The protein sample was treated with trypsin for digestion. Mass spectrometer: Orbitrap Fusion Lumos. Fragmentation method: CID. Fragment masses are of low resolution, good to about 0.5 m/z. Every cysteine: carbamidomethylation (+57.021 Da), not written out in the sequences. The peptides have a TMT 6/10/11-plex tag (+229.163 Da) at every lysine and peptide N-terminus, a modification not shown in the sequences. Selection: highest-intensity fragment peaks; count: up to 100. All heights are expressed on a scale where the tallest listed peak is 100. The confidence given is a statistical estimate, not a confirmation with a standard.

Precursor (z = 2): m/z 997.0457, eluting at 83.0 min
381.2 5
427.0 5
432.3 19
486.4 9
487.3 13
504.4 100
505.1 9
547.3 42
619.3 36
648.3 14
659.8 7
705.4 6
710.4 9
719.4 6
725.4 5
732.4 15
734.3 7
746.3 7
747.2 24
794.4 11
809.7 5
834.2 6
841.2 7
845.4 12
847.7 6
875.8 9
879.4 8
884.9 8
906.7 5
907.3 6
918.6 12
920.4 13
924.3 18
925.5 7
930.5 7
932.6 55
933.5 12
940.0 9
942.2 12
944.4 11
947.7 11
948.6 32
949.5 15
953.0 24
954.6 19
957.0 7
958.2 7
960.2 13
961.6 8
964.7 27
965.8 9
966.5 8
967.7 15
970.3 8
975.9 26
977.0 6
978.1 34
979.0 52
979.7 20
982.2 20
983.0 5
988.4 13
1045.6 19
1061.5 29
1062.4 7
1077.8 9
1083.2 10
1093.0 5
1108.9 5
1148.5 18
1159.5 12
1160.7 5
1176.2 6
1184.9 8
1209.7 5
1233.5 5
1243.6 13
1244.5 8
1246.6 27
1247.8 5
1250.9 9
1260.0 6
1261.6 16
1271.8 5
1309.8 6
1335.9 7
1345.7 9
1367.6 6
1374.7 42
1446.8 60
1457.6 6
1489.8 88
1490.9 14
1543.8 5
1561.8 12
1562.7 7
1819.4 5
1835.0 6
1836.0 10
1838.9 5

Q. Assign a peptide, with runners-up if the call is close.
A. SDDTVSNISLIDQK (confidence 99%)

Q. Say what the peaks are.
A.
mz,ion
432.3,b(2)
486.4,y(2)-H2O
487.3,y(2)-NH3
504.4,y(2)
547.3,b(3)
619.3,y(3)
648.3,b(4)
719.4,a(5)
732.4,y(4)
747.2,b(5)
845.4,y(5)
920.4,a(7)
930.5,b(7)-H2O
932.6,y(6)
933.5,y(6) isotope
948.6,b(7)
949.5,b(7) isotope
988.4,parent-H2O++
1045.6,y(7)
1061.5,b(8)
1062.4,b(8) isotope
1148.5,b(9)
1159.5,y(8)
1160.7,y(8) isotope
1243.6,b(10)-H2O
1244.5,b(10)-H2O isotope
1246.6,y(9)
1247.8,y(9) isotope
1261.6,b(10)
1345.7,y(10)
1374.7,b(11)
1446.8,y(11)
1489.8,b(12)
1490.9,b(12) isotope
1543.8,y(12)-H2O
1561.8,y(12)
1562.7,y(12) isotope

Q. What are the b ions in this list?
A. b2, b3, b4, b5, b7, b8, b9, b10, b11 and b12.

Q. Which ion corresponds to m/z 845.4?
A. The ion y(5) accounts for m/z 845.4: the last 5 residues (LIDQK), charge 1+.

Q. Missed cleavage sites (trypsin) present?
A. There are none.

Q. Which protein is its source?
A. Zinc finger protein 654 (ZNF654, Q8IZM8), residues 946 to 959.